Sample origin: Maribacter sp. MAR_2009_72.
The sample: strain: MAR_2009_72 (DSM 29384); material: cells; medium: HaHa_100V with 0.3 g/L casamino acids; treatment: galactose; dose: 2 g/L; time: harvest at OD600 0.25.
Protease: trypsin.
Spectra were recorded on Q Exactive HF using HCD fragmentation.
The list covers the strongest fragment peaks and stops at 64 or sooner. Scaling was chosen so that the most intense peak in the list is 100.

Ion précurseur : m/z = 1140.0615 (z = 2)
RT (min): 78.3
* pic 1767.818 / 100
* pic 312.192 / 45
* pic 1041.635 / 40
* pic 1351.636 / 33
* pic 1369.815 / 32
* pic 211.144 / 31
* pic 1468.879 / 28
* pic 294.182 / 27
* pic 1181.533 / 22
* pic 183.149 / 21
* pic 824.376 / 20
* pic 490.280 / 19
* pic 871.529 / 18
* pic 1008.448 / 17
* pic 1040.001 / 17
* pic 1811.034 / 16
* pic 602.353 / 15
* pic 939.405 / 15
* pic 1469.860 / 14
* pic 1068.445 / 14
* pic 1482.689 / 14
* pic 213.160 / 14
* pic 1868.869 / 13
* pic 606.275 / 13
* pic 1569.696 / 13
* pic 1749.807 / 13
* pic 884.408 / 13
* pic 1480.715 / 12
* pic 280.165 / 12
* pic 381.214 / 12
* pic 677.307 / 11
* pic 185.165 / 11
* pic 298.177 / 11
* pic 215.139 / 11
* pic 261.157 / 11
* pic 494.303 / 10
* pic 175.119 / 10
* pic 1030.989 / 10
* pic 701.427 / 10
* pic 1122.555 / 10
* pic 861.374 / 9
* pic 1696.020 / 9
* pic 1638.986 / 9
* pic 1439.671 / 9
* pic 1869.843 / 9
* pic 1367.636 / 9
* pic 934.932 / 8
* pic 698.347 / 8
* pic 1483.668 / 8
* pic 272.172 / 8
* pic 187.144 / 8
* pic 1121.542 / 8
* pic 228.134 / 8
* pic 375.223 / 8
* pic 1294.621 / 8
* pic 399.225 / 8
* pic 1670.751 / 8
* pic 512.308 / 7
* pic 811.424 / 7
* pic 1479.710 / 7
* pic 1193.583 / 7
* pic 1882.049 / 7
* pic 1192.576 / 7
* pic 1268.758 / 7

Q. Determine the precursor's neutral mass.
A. Mass (neutral) 2278.108 Da, computed as (m/z − 1.00728) × 2.

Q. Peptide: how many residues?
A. Number of residues: 21.

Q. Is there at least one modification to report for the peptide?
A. No modifications to list.

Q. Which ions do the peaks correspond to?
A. y2 261.157, y5 606.275, y6 677.307, y7 824.376, y8 939.405, y9 1068.445, y10 1181.533, y11 1294.621, y12 1351.636, y13 1482.689, y14 1569.696, y15 1670.751, y16 1767.818, y16 2+ 884.408, y17 1868.869, y17 2+ 934.932, y19 2+ 1040.001, b3 298.177, b5 512.308, y16-H2O 1749.807, y19-H2O 2+ 1030.989, b3-H2O 280.165, b5-H2O 494.303, internal PL-CO 183.149, internal LT-CO 187.144, internal PL 211.144, internal LT 215.139, internal PLT-H2O 294.182, internal PLT 312.192, internal SPLT 399.225

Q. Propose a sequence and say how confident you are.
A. LSPLTPTSMGLLEDFATDENK
Match confidence: 0.99

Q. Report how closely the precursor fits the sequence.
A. The mass error is +2.0 ppm, as the calculated m/z is 1140.0592.

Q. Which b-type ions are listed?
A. b3 and b5.

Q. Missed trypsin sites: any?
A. No, none.